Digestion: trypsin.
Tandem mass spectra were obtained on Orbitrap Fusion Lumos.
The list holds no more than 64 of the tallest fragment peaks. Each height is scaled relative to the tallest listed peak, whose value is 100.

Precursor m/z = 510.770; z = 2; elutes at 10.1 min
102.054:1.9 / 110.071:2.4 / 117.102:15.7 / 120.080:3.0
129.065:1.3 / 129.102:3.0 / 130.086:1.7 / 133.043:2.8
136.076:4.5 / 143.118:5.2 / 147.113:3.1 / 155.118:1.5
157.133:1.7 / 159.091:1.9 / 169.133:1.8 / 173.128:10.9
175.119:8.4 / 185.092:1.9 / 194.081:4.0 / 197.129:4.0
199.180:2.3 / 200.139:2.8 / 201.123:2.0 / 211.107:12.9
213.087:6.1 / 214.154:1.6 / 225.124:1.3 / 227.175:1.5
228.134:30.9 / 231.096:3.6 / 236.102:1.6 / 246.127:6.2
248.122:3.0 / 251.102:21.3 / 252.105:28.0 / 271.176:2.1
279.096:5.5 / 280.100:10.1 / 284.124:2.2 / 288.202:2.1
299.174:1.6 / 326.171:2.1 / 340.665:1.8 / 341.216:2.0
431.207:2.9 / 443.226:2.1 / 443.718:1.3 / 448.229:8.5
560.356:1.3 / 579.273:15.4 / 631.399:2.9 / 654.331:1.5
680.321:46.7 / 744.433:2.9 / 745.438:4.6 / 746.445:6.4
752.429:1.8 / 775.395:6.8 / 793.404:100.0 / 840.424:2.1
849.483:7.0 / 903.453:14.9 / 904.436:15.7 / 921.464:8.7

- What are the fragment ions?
  175.119	y1 +R
288.202	y2 +L
448.229	y3 +C(cam)
579.273	y4 +M
680.321	y5 +T
340.665	y5^2
793.404	y6 +L
921.464	y7 +Q
228.134	b2 +VQ
341.216	b3 +L
271.176	y2-NH3
431.207	y3-NH3
775.395	y6-H2O
903.453	y7-H2O
904.436	y7-NH3
211.107	b2-NH3
200.139	a2
133.043	immonium C(cam)

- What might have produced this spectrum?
  VQLTMC(cam)LR [99%]

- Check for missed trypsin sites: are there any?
  Missed cleavages: none.

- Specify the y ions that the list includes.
  y1, y2, y3, y4, y5, y6 and y7.